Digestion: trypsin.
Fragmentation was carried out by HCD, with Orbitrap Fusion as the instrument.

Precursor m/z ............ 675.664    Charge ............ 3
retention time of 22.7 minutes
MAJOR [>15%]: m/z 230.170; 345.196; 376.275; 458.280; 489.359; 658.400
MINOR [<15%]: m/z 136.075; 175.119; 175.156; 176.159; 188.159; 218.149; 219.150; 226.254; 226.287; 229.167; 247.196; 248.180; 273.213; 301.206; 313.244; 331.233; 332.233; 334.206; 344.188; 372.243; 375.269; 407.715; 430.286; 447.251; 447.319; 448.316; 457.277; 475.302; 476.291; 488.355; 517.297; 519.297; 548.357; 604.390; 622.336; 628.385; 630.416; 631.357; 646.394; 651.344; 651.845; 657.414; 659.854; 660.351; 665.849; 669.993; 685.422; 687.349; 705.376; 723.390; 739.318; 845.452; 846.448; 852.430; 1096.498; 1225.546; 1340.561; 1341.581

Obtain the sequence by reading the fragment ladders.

Precursor m/z = 675.664, charge = 3+, neutral mass = 2023.970 Da.

y fragments, read from the C-terminus, starting with one water and one proton (19.018):
y1 376.275: +357.257 = K(+229.16)
y2 447.319: +71.044 = A
y3 548.357: +101.038 = T
y4 685.422: +137.065 = H
Beyond the last y ion, up to the whole peptide (MH+): 1339.56 = an unresolved gap

b series read N-terminus first; origin at a proton (1.007):
b1 301.206: +300.199 = A with the terminal +229.16
b2 372.243: +71.037 = A
b4 622.336: +250.093 = perhaps S + Y (order unknown)
b5 723.390: +101.054 = T
b6 852.430: +129.040 = E
b8 1096.498: +244.068 = perhaps D + E (order unknown)
b9 1225.546: +129.048 = E
b10 1340.561: +115.015 = a mass that would fit D

Sequence with mass gaps: [TMT6plex]-AA[gap 250.093]TE[gap 244.068]E[gap 115.015]HTAK[TMT6plex].

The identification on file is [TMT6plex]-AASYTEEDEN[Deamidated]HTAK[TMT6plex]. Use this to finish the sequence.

- SY: calculated 250.095, observed 250.093
- ED: calculated 244.070, observed 244.068
- N[Deamidated]: calculated 115.027, observed 115.015
The whole peptide comes to 2023.974 Da, against 2023.970 measured.

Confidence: 0.98
Assigned peaks: [(230.170, "tag ion"), (376.275, "y1"), (430.286, "y2-NH3"), (548.357, "y3"), (447.319, "y2"), (1340.561, "b10"), (622.336, "b4"), (273.213, "a1"), (334.206, "y4-H2O^2+"), (1096.498, "b8"), (723.390, "b5"), (852.430, "b6"), (372.243, "b2"), (685.422, "y4"), (301.206, "b1"), (136.075, "imm Y"), (705.376, "b5-H2O"), (669.993, "p-NH3^3+"), (1225.546, "b9"), (739.318, "b11^2+")]